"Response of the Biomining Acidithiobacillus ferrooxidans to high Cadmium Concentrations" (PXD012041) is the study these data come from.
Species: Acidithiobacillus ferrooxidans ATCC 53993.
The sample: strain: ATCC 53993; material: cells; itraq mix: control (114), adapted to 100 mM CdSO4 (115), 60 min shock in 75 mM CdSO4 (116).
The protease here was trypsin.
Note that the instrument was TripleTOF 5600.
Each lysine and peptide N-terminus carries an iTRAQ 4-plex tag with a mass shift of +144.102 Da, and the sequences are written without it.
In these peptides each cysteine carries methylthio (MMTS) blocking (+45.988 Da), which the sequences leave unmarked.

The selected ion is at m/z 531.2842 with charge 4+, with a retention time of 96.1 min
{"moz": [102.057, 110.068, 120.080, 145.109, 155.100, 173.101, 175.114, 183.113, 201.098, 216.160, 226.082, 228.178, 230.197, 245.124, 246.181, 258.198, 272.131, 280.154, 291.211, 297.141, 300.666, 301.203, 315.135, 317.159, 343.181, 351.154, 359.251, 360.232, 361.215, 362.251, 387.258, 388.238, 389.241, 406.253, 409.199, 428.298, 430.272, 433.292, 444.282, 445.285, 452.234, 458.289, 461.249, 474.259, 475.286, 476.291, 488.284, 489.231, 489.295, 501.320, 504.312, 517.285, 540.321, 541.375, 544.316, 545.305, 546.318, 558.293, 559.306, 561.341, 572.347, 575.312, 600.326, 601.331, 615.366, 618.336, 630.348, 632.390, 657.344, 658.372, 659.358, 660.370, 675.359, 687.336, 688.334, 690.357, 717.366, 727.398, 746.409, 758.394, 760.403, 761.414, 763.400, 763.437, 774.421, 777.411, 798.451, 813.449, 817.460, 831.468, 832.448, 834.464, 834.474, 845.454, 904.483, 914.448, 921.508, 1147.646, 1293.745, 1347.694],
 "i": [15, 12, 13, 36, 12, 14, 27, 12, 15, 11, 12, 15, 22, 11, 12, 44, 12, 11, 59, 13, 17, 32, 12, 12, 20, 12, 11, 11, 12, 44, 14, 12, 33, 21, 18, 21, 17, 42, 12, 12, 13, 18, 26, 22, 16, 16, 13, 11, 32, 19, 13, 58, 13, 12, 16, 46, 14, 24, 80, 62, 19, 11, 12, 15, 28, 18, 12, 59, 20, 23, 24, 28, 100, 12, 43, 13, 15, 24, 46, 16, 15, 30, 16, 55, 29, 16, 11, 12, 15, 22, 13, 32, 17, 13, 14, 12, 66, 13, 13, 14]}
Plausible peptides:
1. LMQTGVAENLSAMAGGKR, 99%
Modified residues: only the fixed ones
Molecular formula: C83[13C]6H156N26[15N]2O27S2
Monoisotopic mass: 2121.1278 Da
Mass error: -9.5 ppm
Share of listed intensity explained: 34%
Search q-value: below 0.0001
Ions assigned: b5 = 675.359, y8 = 921.508, y5 = 632.390, b3 = 517.285, y6 = 763.437, y6-NH3 = 746.409, b1 = 258.198, whole tag = 145.109, b2 = 389.241, a3 = 489.295, b6 = 774.421, y5-NH3 = 615.366, y8++ = 461.249, a1 = 230.197, b5-H2O = 657.344, b4 = 618.336, y7 = 834.474, y7-NH3 = 817.460, y8-NH3 = 904.483, b7 = 845.454, y11-H2O++ = 630.348, b4-H2O = 600.326